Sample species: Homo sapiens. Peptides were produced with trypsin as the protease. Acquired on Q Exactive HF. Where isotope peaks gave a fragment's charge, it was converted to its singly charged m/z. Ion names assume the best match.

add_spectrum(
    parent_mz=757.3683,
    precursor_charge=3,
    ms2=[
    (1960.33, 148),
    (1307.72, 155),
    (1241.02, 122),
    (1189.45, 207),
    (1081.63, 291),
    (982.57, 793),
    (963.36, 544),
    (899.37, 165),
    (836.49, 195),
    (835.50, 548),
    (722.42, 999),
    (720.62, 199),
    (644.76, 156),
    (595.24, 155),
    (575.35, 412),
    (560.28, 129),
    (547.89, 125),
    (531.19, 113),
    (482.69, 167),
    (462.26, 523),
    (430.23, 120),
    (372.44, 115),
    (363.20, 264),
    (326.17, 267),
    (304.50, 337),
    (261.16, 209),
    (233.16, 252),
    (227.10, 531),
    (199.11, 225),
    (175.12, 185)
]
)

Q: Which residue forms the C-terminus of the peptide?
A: Arginine, written R.

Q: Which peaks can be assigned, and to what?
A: 175.12 y1+, 363.20 y3+, 462.26 y4+, 575.35 y5+, 722.42 y6+, 835.50 y7+, 982.57 y8+, 1081.63 y9+, 1307.72 y11+, 963.36 b8+, 1189.45 b10+, 595.24 b10++, 644.76 b11++, 199.11 internal PE-CO, 227.10 internal PE, 233.16 internal FI-CO, 261.16 internal FI, 326.17 internal PEV

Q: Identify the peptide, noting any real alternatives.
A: NM(+15.99)HSFNTDPEVFIFLVSTR
Confidence: very high, 99%

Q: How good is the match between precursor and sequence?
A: Error -0.3 ppm vs. calculated m/z 757.3685.